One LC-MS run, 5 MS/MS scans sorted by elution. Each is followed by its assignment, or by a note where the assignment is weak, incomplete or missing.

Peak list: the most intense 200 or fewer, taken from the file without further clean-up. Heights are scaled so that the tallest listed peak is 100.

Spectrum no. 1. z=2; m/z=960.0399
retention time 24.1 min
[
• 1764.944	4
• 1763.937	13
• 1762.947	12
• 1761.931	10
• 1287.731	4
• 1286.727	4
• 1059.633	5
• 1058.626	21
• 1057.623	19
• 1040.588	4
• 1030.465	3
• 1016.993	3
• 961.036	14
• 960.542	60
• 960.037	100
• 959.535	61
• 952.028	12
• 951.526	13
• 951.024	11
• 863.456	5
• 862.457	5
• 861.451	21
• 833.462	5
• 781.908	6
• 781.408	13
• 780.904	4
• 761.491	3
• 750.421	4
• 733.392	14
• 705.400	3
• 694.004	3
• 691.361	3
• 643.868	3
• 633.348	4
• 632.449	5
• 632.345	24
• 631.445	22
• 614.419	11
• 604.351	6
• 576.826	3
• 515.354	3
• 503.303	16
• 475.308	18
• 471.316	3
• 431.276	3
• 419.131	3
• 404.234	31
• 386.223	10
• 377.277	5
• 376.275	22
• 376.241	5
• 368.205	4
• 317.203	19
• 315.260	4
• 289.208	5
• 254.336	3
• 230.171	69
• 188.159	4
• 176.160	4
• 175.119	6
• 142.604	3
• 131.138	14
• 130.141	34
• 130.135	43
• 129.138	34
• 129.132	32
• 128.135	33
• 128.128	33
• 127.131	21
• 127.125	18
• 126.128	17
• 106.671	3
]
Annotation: y1 376.275 | y3 631.445 | y7 1057.623 | y9 1286.727 | y9++ 643.868 | b1 317.203 | b2 404.234 | b3 503.303 | b4 632.345 | b5 733.392 | b6 861.451 | y2-NH3 515.354 | y3-NH3 614.419 | y7-NH3 1040.588 | b2-H2O 386.223 | a1 289.208 | a2 376.241 | a3 475.308 | a4 604.351 | a5 705.400 | a6 833.462 | p-NH3++ 951.024 | p++ 959.535 | cleaved tag 230.171 | reporter 126.128 | reporter 127.125 | reporter 127.131 | reporter 128.128 | reporter 128.135 | reporter 129.132 | reporter 129.138 | reporter 130.135 | reporter 130.141 | reporter 131.138 | y1 13C 377.277 | y3 13C 632.449 | b4 13C 633.348 | b6 13C 862.457 | b6 13C2 863.456 | p-NH3++ 13C 951.526 | p-NH3++ 13C2 952.028 | p++ 13C 960.037 | p++ 13C2 960.542 | p++ 13C3 961.036 | y7 13C 1058.626 | y7 13C2 1059.633 | y9 13C 1287.731
Sequence: [TMT6plex]-SSVETQPAEEVRK[TMT6plex] with an M+1 precursor (almost certain, 99%)
Cleavages seen: 8 of 12; Neutral mass: 1918.065 Da (M+1 peak)

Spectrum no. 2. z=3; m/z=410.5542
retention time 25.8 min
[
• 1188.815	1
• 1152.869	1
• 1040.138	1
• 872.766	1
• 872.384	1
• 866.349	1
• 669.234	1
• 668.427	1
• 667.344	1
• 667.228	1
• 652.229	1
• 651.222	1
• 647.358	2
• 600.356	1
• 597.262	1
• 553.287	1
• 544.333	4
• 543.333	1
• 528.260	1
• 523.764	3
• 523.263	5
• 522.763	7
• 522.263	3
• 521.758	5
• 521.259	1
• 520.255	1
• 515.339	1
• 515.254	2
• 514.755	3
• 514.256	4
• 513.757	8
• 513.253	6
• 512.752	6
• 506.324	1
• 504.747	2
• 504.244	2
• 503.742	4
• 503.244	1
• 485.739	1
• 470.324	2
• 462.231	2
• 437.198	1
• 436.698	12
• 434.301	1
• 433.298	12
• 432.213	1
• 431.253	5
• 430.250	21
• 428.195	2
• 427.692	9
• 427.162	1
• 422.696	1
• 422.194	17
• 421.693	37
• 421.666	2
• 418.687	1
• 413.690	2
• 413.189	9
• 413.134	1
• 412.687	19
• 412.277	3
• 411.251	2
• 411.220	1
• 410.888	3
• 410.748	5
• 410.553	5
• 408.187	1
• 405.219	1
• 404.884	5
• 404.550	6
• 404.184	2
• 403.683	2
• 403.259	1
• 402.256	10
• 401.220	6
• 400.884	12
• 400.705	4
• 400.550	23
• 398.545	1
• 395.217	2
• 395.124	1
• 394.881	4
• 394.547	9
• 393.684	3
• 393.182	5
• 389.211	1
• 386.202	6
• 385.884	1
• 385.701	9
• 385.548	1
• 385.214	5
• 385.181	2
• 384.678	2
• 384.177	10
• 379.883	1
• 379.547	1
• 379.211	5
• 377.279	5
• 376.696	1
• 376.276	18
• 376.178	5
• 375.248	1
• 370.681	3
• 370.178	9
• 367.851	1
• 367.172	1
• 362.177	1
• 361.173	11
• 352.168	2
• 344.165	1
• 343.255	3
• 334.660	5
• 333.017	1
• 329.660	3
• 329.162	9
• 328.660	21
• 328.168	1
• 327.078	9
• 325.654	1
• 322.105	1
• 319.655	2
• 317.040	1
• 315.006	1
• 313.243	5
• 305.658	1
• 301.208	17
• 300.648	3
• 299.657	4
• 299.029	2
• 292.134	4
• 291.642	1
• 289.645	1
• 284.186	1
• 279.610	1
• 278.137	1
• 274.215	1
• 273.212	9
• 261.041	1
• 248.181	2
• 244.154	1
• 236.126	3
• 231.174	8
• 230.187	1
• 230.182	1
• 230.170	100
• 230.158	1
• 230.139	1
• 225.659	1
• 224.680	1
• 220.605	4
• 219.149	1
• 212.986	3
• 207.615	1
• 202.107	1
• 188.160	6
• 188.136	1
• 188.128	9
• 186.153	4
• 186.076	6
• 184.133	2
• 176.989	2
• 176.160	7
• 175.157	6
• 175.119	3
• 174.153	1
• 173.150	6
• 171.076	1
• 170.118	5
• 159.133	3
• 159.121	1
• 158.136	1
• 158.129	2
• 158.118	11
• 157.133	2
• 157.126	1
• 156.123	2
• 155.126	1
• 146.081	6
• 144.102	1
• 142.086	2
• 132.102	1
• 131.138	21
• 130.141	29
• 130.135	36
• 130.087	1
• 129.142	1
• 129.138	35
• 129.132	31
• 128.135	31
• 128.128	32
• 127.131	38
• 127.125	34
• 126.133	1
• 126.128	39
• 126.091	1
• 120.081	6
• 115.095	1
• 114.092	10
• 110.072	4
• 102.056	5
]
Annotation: y1 376.276 | y2 433.298 | y3++ 300.648 | y4++ 344.165 | y5++ 400.705 | b1 301.208 | b2 430.250 | b3 543.333 | y3-H2O++ 291.642 | y3-NH3++ 292.134 | a1 273.212 | a2 402.256 | a3 515.339 | p-H2O+++ 404.550 | p+++ 410.553 | E immonium 102.056 | cleaved tag 230.170 | reporter 126.128 | reporter 126.133 | reporter 127.125 | reporter 127.131 | reporter 128.128 | reporter 128.135 | reporter 129.132 | reporter 129.138 | reporter 129.142 | reporter 130.135 | reporter 130.141 | reporter 131.138 | cleaved tag 13C 231.174 | a1 13C 274.215 | y1 13C 377.279 | a2 13C 403.259 | p-H2O+++ 13C 404.884 | p-H2O+++ 13C2 405.219 | p+++ 13C 410.888 | p+++ 13C2 411.220 | b2 13C 431.253 | y2 13C 434.301
Sequence: [TMT6plex]-AELSEGK[TMT6plex] and a calcium ion in place of two protons (+37.947 Da), position not fixed by the fragments (highly likely, 90%)
Neutral mass: 1228.641 Da

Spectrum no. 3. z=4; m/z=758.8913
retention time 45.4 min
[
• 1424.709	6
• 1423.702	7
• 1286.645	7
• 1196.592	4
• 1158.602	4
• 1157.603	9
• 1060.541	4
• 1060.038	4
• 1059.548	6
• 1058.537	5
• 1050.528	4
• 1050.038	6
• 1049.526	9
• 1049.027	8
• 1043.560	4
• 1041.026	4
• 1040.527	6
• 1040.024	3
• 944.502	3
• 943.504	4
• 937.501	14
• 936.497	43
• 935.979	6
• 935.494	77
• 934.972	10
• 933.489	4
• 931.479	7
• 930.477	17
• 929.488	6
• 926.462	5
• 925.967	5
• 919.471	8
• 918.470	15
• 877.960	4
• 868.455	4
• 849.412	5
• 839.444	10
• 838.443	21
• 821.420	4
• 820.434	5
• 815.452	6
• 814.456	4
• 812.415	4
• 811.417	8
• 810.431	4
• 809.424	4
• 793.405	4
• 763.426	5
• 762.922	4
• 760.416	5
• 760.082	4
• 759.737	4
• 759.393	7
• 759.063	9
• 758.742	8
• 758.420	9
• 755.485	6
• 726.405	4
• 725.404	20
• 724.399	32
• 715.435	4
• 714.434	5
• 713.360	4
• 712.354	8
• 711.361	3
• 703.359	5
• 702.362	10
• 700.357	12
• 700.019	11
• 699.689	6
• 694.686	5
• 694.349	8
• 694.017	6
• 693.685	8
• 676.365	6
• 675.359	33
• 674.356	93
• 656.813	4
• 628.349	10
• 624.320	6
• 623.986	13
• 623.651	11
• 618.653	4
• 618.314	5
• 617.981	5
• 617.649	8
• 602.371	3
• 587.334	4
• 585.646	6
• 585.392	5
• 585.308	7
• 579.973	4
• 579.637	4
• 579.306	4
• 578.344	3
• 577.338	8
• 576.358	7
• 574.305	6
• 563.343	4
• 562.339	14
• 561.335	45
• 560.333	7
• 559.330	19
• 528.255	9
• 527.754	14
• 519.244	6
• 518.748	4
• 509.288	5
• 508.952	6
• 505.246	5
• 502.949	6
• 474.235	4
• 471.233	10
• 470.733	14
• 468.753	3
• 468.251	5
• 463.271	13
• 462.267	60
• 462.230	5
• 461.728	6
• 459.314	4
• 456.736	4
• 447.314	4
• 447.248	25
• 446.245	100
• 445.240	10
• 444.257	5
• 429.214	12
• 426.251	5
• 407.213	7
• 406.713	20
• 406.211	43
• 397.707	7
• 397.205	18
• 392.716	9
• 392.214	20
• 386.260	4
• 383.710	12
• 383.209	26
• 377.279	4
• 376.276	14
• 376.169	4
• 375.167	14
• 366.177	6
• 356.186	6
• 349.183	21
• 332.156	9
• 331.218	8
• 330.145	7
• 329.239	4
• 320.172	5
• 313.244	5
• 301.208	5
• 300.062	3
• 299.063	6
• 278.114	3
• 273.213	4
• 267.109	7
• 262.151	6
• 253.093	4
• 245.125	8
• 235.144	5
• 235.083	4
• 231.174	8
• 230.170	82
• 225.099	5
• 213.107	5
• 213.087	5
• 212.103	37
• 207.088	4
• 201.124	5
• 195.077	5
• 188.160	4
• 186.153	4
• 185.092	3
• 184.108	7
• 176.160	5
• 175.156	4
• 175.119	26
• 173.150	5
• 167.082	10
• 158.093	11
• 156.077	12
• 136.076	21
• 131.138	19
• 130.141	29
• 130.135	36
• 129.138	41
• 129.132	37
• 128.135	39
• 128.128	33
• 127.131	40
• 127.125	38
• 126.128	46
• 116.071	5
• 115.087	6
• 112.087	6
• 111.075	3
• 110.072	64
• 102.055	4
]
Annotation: y1 175.119 | y2 262.151 | y3 349.183 | y4 462.267 | y5 561.335 | y6 724.399 | y7 838.443 | y8 935.494 | y8++ 468.251 | b1 331.218 | b2 446.245 | b3 559.330 | b4 674.356 | b5 811.417 | b5++ 406.211 | b6++ 470.733 | b7++ 527.754 | b9++ 762.922 | b9+++ 508.952 | b12+++ 585.308 | b13++ 934.972 | b13+++ 623.651 | b15++ 1049.027 | b15+++ 699.689 | y1-NH3 158.093 | y2-NH3 245.125 | y3-NH3 332.156 | y4-H2O 444.257 | y4-NH3 445.240 | y7-H2O 820.434 | y7-NH3 821.420 | y8-NH3 918.470 | b5-H2O 793.405 | b5-H2O++ 397.205 | b6-H2O++ 461.728 | b7-H2O++ 518.748 | b7-NH3++ 519.244 | b12-H2O++ 868.455 | b13-H2O++ 925.967 | b15-H2O++ 1040.024 | int. PN-CO 184.108 | int. DP-CO 185.092 | int. LS 201.124 | int. PN 212.103 | int. DP 213.087 | int. N[Deamidated]H-CO 225.099 | int. N[Deamidated]H 253.093 | int. HE 267.109 | int. NY 278.114 | int. LN[Deamidated]H 366.177 | int. PNY 375.167 | int. PNYV 474.235 | int. NLK[TMT6plex] 585.392 | int. K[TMT6plex]GGD 587.334 | int. ENLK[TMT6plex] 714.434 | E immonium 102.055 | H immonium 110.072 | R-NH3 immonium 112.087 | Y immonium 136.076 | cleaved tag 230.170 | reporter 126.128 | reporter 127.125 | reporter 127.131 | reporter 128.128 | reporter 128.135 | reporter 129.132 | reporter 129.138 | reporter 130.135 | reporter 130.141 | reporter 131.138 | H immonium 13C 111.075 | int. PN 13C 213.107 | cleaved tag 13C 231.174 | int. PNY 13C 376.169 | b5-H2O++ 13C 397.707 | b5++ 13C 406.713 | b5++ 13C2 407.213 | b2 13C 447.248 | b6-H2O++ 13C 462.230 | y4 13C 463.271 | y8++ 13C 468.753 | b6++ 13C 471.233 | b9+++ 13C 509.288 | b7++ 13C 528.255 | b3 13C 560.333 | y5 13C 562.339 | y5 13C2 563.343 | b12+++ 13C 585.646 | b13+++ 13C 623.986 | b13+++ 13C2 624.320 | b4 13C 675.359 | b4 13C2 676.365 | b15+++ 13C 700.019 | b15+++ 13C2 700.357 | int. ENLK[TMT6plex] 13C 715.435 | y6 13C 725.404 | y6 13C2 726.405 | b9++ 13C 763.426 | b5 13C 812.415 | y7 13C 839.444 | y8-NH3 13C 919.471 | b13-H2O++ 13C 926.462 | y8 13C 936.497 | y8 13C2 937.501 | b15-H2O++ 13C 1040.527 | b15-H2O++ 13C2 1041.026 | b15++ 13C 1049.526
Sequence: [TMT6plex]-TDLN[Deamidated]HENLK[TMT6plex]GGDDLDPNYVLSSR with an M+1 precursor (highly likely, 90%)
Cleavages seen: 18 of 22; Neutral mass: 3031.536 Da (M+1 peak)

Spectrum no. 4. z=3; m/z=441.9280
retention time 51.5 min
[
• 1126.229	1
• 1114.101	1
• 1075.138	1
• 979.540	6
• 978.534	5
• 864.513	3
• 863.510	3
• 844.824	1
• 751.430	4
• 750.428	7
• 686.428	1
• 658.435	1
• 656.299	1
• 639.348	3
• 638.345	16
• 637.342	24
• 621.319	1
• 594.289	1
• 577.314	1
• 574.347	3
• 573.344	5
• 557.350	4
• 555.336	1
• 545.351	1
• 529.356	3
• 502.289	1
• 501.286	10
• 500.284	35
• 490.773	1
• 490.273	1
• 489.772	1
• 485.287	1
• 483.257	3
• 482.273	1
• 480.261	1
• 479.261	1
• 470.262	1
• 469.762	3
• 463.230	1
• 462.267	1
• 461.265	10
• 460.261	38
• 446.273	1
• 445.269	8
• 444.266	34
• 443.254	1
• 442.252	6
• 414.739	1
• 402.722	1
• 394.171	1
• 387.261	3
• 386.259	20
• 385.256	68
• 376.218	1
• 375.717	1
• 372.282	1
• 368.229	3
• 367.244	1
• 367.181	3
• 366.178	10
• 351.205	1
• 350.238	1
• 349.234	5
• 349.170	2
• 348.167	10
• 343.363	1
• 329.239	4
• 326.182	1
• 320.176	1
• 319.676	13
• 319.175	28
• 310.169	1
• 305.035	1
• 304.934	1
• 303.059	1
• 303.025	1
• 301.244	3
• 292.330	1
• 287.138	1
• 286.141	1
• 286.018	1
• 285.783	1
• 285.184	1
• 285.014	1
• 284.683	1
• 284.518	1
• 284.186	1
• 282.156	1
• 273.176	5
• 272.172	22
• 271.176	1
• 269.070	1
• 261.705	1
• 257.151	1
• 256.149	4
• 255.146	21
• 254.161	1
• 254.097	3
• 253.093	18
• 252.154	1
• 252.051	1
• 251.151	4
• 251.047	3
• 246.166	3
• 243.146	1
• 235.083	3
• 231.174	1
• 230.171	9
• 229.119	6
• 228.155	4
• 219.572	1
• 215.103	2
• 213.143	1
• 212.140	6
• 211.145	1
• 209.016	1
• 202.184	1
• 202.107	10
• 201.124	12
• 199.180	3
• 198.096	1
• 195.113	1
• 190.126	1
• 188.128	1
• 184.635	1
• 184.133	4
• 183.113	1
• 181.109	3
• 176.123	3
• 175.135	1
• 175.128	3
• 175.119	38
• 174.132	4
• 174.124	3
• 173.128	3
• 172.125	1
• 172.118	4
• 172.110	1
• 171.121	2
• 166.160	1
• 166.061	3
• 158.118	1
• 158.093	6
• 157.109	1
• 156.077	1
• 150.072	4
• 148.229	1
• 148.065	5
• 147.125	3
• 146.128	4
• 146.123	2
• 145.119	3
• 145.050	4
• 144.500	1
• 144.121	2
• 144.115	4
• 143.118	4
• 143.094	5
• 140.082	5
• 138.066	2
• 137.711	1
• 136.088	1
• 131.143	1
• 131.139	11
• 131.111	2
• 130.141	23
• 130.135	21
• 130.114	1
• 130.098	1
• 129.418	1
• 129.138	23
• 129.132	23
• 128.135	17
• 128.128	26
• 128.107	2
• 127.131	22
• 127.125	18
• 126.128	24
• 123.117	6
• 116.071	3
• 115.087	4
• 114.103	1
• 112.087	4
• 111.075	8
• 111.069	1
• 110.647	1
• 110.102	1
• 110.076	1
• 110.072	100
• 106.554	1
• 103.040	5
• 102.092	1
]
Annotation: y1 175.119 | y5 637.342 | y5++ 319.175 | y6 750.428 | y6++ 375.717 | y7 863.510 | b2 460.261 | b3 573.344 | b4 686.428 | y1-H2O 157.109 | y1-NH3 158.093 | y2-NH3 287.138 | y5-H2O++ 310.169 | b3-H2O 555.336 | a3 545.351 | a4 658.435 | R-NH3 immonium 112.087 | cleaved tag 230.171 | reporter 126.128 | reporter 127.125 | reporter 127.131 | reporter 128.128 | reporter 128.135 | reporter 129.132 | reporter 129.138 | reporter 130.135 | reporter 130.141 | reporter 131.139 | reporter 131.143 | y1 13C 176.123 | cleaved tag 13C 231.174 | y5++ 13C 319.676 | y5++ 13C2 320.176 | y6++ 13C 376.218 | b2 13C 461.265 | b2 13C2 462.267 | b3 13C 574.347 | y5 13C 638.345 | y5 13C2 639.348 | y6 13C 751.430 | y7 13C 864.513
Sequence: [TMT6plex]-ETLIGIYER with an M+1 precursor (about even, 55%); or anything else (about even, 45%)
Neutral mass: 1322.762 Da (M+1 peak)

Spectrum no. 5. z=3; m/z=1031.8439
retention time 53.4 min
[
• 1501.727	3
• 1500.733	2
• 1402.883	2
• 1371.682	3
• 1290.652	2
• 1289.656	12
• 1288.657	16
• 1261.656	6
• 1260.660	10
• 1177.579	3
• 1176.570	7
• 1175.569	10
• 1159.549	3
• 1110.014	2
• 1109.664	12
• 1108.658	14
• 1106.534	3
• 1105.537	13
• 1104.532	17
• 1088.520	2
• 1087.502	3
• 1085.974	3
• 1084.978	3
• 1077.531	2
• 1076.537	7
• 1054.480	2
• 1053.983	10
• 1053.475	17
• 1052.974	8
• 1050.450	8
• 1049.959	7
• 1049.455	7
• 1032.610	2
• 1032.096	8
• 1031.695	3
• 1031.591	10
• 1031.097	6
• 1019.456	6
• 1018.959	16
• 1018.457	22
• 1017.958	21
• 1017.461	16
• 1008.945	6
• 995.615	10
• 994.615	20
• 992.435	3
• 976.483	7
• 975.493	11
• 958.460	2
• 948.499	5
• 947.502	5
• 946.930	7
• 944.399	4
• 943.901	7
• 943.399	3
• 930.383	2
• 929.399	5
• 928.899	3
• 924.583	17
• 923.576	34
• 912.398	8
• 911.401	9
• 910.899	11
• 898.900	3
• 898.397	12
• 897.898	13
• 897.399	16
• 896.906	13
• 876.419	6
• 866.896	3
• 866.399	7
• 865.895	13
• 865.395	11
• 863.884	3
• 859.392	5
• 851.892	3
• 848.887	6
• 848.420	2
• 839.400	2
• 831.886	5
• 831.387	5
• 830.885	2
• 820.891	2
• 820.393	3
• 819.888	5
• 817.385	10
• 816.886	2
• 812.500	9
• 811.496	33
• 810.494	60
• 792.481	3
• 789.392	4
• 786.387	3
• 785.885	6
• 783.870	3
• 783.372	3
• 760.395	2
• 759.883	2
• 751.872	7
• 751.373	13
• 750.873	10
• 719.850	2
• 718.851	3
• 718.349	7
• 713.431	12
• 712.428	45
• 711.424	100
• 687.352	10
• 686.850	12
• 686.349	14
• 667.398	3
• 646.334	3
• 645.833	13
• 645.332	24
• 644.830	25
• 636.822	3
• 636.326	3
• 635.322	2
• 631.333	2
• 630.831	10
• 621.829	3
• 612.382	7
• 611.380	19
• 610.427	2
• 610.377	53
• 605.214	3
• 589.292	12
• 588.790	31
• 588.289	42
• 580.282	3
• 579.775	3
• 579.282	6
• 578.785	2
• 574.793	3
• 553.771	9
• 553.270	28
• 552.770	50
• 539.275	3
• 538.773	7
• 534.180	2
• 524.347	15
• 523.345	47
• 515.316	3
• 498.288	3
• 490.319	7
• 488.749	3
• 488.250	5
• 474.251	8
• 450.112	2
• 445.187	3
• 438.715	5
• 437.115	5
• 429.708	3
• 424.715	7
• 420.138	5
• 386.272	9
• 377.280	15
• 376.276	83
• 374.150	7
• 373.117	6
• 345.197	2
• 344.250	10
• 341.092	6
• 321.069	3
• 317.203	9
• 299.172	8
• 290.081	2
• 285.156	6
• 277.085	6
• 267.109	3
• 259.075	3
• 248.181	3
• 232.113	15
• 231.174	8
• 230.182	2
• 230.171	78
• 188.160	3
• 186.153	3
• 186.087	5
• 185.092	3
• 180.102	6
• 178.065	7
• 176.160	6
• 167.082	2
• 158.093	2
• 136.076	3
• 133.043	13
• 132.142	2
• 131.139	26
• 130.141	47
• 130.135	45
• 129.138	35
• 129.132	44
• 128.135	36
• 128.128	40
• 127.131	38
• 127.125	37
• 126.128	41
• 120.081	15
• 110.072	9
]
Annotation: y1 376.276 | y2 523.345 | y3 610.377 | y4 711.424 | y5 810.494 | y6 923.576 | y7 994.615 | y8 1108.658 | b1 386.272 | b2 515.316 | b4 789.392 | b5 876.419 | b5++ 438.715 | b6 975.493 | b6++ 488.250 | b7 1104.532 | b7++ 552.770 | b8 1175.569 | b8++ 588.289 | b9 1288.657 | b9++ 644.830 | b10++ 718.349 | b14++ 992.435 | b15++ 1049.455 | b16++ 1084.978 | y5-H2O 792.481 | b2-NH3 498.288 | b5-NH3 859.392 | b5-H2O++ 429.708 | b6-NH3 958.460 | b7-NH3 1087.502 | b8-H2O++ 579.282 | b8-NH3++ 579.775 | b10-CH4SO 1371.682 | b11-CH4SO 1500.733 | a5 848.420 | a7 1076.537 | a9 1260.660 | int. NA-CO 158.093 | int. NA 186.087 | int. M[Oxidation]E-H2O 259.075 | int. M[Oxidation]E 277.085 | int. VNA 285.156 | int. EC[Carbamidomethyl] 290.081 | int. NAL 299.172 | int. C[Carbamidomethyl]C[Carbamidomethyl] 321.069 | int. C[Carbamidomethyl]VN 374.150 | int. C[Carbamidomethyl]C[Carbamidomethyl]V 420.138 | int. M[Oxidation]EC[Carbamidomethyl] 437.115 | int. C[Carbamidomethyl]VNA 445.187 | int. EC[Carbamidomethyl]C[Carbamidomethyl] 450.112 | int. C[Carbamidomethyl]C[Carbamidomethyl]VN 534.180 | F immonium 120.081 | C(cam) immonium 133.043 | cleaved tag 230.171 | reporter 126.128 | reporter 127.125 | reporter 127.131 | reporter 128.128 | reporter 128.135 | reporter 129.132 | reporter 129.138 | reporter 130.135 | reporter 130.141 | reporter 131.139 | reporter 13C 132.142 | cleaved tag 13C 231.174 | y1 13C 377.280 | b6++ 13C 488.749 | y2 13C 524.347 | b7++ 13C 553.270 | b7++ 13C2 553.771 | b8-NH3++ 13C 580.282 | b8++ 13C 588.790 | b8++ 13C2 589.292 | y3 13C 611.380 | y3 13C2 612.382 | b9++ 13C 645.332 | b9++ 13C2 645.833 | b9++ 13C3 646.334 | y4 13C 712.428 | y4 13C2 713.431 | b10++ 13C 718.851 | y5 13C 811.496 | y5 13C2 812.500 | y6 13C 924.583 | y7 13C 995.615 | b15++ 13C 1049.959 | a7 13C 1077.531 | b7 13C 1105.537 | b7 13C2 1106.534 | y8 13C 1109.664 | b8 13C 1176.570 | b8 13C2 1177.579 | a9 13C 1261.656 | b9 13C 1289.656 | b9 13C2 1290.652 | b11-CH4SO 13C 1501.727
Sequence: [TMT6plex]-REC[Carbamidomethyl]NSVEALM[Oxidation]EC[Carbamidomethyl]C[Carbamidomethyl]VNALVTSFK[TMT6plex] with an M+2 precursor (almost certain, 99%)
Cleavages seen: 17 of 21; Neutral mass: 3092.510 Da (M+2 peak)

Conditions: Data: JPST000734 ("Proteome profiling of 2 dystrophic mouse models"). Source species: Mus musculus. Experimental condition: strain: C57BL/6 background; material: tibialis anterior muscle; health: mixed: healthy and Duchenne muscular dystrophy models; time: 16 weeks of age; multiplexed genotypes: wild type, mdx, mdx52 (3 mice each); fraction: IEF fraction 66. The protease here was trypsin. Spectra were recorded on Q Exactive using HCD fragmentation.